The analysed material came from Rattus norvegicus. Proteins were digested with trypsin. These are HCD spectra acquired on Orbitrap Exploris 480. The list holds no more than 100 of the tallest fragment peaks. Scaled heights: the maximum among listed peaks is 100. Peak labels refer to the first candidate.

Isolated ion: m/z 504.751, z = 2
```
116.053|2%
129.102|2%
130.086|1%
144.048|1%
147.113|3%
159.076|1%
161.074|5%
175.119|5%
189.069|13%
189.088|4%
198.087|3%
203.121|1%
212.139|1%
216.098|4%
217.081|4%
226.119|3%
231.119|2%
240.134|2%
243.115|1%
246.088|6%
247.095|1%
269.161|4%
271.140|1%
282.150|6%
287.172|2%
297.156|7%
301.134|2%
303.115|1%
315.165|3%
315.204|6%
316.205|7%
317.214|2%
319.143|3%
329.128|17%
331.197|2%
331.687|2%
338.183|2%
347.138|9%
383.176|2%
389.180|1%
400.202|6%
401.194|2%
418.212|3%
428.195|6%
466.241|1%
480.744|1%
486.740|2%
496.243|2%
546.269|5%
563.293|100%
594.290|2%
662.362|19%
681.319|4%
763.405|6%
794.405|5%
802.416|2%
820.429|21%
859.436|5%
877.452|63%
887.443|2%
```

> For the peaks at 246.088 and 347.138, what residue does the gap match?
Measured gap 101.050 versus residue mass 101.048: a match to threonine (T).

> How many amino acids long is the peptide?
9 residues long.

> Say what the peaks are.
175.12 (y1 +R) | 338.18 (y2 +Y) | 466.24 (y3 +Q) | 563.29 (y4 +P) | 282.15 (y4^2) | 662.36 (y5 +V) | 331.69 (y5^2) | 763.41 (y6 +T) | 820.43 (y7 +G) | 877.45 (y8 +G) | 189.07 (b2 +MG) | 246.09 (b3 +G) | 347.14 (b4 +T) | 546.27 (y4-17) | 802.42 (y7-18) | 859.44 (y8-18) | 329.13 (b4-18) | 428.20 (b5-18) | 161.07 (a2) | 319.14 (a4) | 159.08 (int. GT) | 198.09 (int. GGT-18) | 216.10 (int. GGT) | 226.12 (int. PQ) | 315.17 (int. GGTV) | 389.18 (int. PQY)

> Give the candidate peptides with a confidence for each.
MGGTVPQYR [near certain]

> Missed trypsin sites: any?
No.

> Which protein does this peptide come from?
Glycine N-acyltransferase (Glyat, Q5PQT3), residues 230 to 238.

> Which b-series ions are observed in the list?
b2, b3 and b4.

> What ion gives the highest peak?
The peak at m/z 563.293 is the ion y4, which here means the last 4 residues (PQYR), charge 1+.